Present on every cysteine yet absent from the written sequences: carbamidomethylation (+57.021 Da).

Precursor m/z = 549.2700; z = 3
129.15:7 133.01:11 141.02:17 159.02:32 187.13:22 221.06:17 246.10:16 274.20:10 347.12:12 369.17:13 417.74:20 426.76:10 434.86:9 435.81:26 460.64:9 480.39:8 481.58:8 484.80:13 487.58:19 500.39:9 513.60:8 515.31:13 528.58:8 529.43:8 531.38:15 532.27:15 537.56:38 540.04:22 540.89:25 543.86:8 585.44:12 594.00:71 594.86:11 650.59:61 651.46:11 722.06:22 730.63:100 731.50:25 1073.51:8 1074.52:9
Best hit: GQ(deam)CIINSNKDDRPK (35%)
Fragment ions: [(129.15, "y1-H2O"), (159.02, "a2"), (187.13, "b2"), (347.12, "b3"), (435.81, "b8-H2O 2+"), (480.39, "y8 2+"), (487.58, "y12 3+"), (515.31, "y4"), (537.56, "y9 2+"), (594.00, "y10 2+"), (650.59, "y11 2+"), (730.63, "y12 2+"), (1073.51, "y9")]

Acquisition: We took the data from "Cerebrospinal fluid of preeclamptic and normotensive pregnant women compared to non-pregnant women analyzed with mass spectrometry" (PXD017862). The sample derives from Homo sapiens. Recorded for this sample: material: cerebrospinal fluid. The digest was prepared with trypsin. Acquired on Orbitrap Fusion Lumos with HCD. Low-resolution MS/MS; allow 0.5 m/z on fragment masses.